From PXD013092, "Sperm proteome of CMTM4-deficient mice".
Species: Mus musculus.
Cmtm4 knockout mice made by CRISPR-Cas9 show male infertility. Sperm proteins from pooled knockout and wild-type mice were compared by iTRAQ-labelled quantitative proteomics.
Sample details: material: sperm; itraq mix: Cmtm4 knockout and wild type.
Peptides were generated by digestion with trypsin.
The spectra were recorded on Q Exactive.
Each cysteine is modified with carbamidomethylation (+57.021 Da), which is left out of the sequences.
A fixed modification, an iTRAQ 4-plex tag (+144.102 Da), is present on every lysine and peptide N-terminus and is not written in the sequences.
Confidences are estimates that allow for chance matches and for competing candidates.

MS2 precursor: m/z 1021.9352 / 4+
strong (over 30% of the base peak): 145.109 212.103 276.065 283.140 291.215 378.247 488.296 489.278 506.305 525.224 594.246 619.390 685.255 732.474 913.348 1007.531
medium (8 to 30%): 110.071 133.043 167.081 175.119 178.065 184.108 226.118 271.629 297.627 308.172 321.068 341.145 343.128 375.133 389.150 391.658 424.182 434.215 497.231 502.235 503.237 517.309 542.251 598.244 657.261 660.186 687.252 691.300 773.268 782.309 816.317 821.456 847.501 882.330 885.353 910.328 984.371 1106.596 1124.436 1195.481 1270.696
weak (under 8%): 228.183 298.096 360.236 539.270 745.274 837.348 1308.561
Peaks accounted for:
- immonium H, 110.071
- immonium C(cam), 133.043
- tag ion, 145.109
- int(PN-CO), 184.108
- int(PN), 212.103
- int(PQ), 226.118
- int(CD), 276.065
- int(PNA), 283.140
- y1, 291.215
- int(HC), 298.096
- b1, 308.172
- int(CC), 321.068
- int(PQD), 341.145
- y2-H2O, 360.236
- int(VCD), 375.133
- y2, 378.247
- int(CDL), 389.150
- y3-H2O, 488.296
- y3-NH3, 489.278
- a3, 497.231
- int(CDLI), 502.235
- int(DHLH), 503.237
- y3, 506.305
- b3, 525.224
- y4, 619.390
- a4, 657.261
- b4, 685.255
- y5, 732.474
- b5, 782.309
- y6, 847.501
- a6, 885.353
- b6, 913.348
- b15²⁺, 984.371
- y7, 1007.531
- y8, 1106.596
- b8, 1124.436
- b9, 1195.481
- b10, 1308.561
Matches: {"YGCCPMPNAICCSDHLHCCPQDTVCDLIQSK": "secure"}
Calculated mass: 4083.7200 Da | Precursor error: -2.0 ppm | Bond coverage: 17 of 30 | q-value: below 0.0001 | Protein match: Progranulin (Grn, P28798) | Neutral mass: 4083.712 Da